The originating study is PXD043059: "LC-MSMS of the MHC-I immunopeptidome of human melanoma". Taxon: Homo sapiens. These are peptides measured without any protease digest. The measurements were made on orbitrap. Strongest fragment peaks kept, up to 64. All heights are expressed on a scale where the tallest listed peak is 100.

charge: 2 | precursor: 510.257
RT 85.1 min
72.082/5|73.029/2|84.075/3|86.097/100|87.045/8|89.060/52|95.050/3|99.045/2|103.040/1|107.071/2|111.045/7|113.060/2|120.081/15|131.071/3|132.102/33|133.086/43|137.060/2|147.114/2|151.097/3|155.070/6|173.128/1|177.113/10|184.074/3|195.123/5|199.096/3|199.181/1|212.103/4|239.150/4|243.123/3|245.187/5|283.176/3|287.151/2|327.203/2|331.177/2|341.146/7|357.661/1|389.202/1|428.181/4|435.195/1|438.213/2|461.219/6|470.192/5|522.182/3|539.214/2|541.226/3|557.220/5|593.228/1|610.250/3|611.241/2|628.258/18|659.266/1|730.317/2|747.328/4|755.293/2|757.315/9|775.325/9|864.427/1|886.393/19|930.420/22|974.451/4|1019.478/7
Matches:
* SPNEEAFIL [99%]
Formula: C46H70N10O16
Intensity explained: 46%
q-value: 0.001
Protein: Centrosomal protein of 295 kDa (CEP295, Q9C0D2)
Precursor neutral mass: 1018.499 Da
Residues the ladder does not order: S1-E4
Ions assigned: L/I immonium = 86.10; F immonium = 120.08; y1 = 132.10; int(PN) = 212.10; y2 = 245.19; int(PNE) = 341.15; b4 = 428.18; int(PNEE) = 470.19; b5-18 = 539.21; int(PNEEA) = 541.23; b5 = 557.22; b6-18 = 610.25; b6 = 628.26; a7 = 747.33; b7-18 = 757.32; b7 = 775.33